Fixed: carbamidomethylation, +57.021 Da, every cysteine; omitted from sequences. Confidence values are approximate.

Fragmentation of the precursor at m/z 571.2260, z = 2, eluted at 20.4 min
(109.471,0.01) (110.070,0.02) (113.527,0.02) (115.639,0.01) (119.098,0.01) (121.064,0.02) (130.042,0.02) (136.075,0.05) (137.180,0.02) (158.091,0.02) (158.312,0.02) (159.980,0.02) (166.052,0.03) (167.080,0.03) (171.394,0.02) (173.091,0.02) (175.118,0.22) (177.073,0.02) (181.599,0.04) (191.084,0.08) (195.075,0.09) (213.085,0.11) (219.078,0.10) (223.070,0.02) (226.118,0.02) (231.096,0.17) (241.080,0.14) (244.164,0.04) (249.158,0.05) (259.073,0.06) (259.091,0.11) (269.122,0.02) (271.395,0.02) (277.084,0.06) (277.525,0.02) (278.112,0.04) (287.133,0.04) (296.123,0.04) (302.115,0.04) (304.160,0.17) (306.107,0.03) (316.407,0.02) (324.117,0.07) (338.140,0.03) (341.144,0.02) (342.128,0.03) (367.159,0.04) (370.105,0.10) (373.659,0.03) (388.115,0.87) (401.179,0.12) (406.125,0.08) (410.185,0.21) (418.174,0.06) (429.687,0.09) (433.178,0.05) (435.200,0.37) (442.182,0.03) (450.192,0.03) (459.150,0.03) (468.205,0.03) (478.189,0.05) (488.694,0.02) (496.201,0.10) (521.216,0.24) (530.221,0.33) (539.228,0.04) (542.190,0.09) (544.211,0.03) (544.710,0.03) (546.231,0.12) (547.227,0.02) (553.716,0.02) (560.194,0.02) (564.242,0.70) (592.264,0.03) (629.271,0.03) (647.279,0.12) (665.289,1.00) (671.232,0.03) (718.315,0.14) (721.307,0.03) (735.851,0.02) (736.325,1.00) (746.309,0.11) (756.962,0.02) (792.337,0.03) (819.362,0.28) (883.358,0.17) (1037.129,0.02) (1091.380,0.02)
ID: EEM(+15.99)ATEMER (firm, 99%)
Modified residues: oxidation on M3 | Molecular formula: C43H72N12O20S2 | Monoisotopic mass: 1140.4427 Da | Precursor mass error: -4.6 ppm | Matched intensity: 70%
Annotation: y_1 at 175.12, y_2 at 304.16, y_3 at 435.20, y_4 at 564.24, y_5 at 665.29, y_6 at 736.33, y_7 at 883.36, y_7^2 at 442.18, b_2 at 259.09, b_3 at 406.13, y_1-NH3 at 158.09, y_2-NH3 at 287.13, y_3-NH3 at 418.17, y_4-H2O at 546.23, y_5-H2O at 647.28, y_6-H2O at 718.32, y_7-CH4SO at 819.36, y_7-CH4SO^2 at 410.19, y_7-H2O^2 at 433.18, b_2-H2O at 241.08, b_3-CH4SO at 342.13, b_3-H2O at 388.12, b_4-H2O at 459.15, b_5-H2O at 560.19, a_2 at 231.10, p-CH4SO^2 at 539.23, internal AT at 173.09, internal M(+15.99)A-CO at 191.08, internal M(+15.99)A at 219.08, internal EM(+15.99)-H2O at 259.07, internal EM(+15.99) at 277.08

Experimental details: The protease used was trypsin. Note that the data were acquired on Orbitrap Fusion Lumos with HCD fragmentation.